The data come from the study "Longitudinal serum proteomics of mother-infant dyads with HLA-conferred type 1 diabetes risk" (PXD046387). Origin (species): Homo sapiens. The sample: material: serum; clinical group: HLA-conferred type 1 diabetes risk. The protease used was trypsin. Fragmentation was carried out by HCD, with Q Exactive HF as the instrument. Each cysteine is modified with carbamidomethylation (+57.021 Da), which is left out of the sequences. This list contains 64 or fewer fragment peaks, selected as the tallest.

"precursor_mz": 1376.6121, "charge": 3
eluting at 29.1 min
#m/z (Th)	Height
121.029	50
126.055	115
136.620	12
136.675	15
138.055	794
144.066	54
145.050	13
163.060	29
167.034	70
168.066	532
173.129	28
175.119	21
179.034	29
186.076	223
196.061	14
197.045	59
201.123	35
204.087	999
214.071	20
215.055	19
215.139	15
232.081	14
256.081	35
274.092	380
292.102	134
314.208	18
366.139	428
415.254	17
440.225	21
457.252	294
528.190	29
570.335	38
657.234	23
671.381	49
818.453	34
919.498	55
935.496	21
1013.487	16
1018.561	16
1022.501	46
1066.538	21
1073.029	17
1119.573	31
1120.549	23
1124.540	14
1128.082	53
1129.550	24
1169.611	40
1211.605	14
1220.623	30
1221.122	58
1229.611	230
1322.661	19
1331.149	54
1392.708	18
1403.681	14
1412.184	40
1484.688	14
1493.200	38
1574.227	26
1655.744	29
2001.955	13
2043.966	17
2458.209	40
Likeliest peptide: TVLTPATNHMGN[Glycan:HexNAc3Hex6NeuAc1]VTFTIPANR, probability 90%
Mods: an N-glycan of composition HexNAc3Hex6NeuAc1 on N12 | Elemental formula: C169H275N33O83S | Monoisotopic mass: 4126.8033 Da | Mass error: +2.7 ppm | Protein's organism: Homo sapiens | Precursor neutral mass: 4126.814 Da | Residues whose order the peaks leave open: T1-V2, P5-H9, G11-N12, P18-N20
Explained peaks: {"ox HexNAc": 204.09, "ox HexNAc fragment": 138.06, "ox HexNAc-2H2O": 168.07, "ox HexHexNAc": 366.14, "ox NeuAc-H2O": 274.09, "y4": 457.25, "Y1^2": 1229.61, "ox HexNAc-H2O": 186.08, "ox NeuAc": 292.10, "y8": 919.50, "ox HexNAc fragment": 144.07, "Y2^2": 1331.15, "Y0^2": 1128.08, "y6": 671.38, "Y3^2": 1412.18, "y5": 570.34, "Y4^2": 1493.20, "b2": 201.12, "y7": 818.45, "ox Hex2HexNAc": 528.19, "a2": 173.13, "Y5^2": 1574.23, "ox HexHexNAcNeuAc": 657.23, "y1": 175.12, "b9": 935.50, "y4-17": 440.23, "b10": 1066.54, "b3": 314.21, "b4": 415.25, "y9": 1018.56, "internal LT": 215.14}